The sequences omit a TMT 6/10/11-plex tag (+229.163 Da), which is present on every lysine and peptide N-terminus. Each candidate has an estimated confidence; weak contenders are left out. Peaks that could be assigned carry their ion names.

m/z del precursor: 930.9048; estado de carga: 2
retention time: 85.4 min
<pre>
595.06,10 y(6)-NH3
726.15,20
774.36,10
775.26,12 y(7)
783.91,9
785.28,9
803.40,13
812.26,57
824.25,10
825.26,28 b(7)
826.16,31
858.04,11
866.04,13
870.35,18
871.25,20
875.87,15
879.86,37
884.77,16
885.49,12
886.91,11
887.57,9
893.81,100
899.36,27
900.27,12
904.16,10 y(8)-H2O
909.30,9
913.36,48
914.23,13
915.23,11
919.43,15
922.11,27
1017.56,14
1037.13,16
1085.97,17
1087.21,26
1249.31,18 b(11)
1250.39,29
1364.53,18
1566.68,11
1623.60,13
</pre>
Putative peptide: GFGGGGYGGFYNSDGYG, 90%
Mods: only the fixed ones
Molecular formula: C82[13C]4H110N19[15N]O27
Monoisotopic mass: 1859.7954 Da
Error: -0.2 ppm
Explained intensity: 10%
Bonds covered: 3 of 16
Peptide ends: one end was not made by the enzyme
Residues the ladder does not order: G1-Y7, G8-F10, N12-G17

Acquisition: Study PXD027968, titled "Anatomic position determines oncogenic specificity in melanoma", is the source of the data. The sample under study is from Homo sapiens. Conditions of this sample: strain: WM3918; material: melanoma cells; genotype: CRKL overexpression; extract: anti-V5 immunoprecipitation; multiplexed groups: V5-tagged CRKL bait (6 replicates) and untagged CRKL control (5 replicates). Enzyme used for proteolysis: trypsin. Instrument used: Orbitrap Fusion Lumos. Fragmentation used: CID. Fragment masses are of low resolution, good to about 0.5 m/z.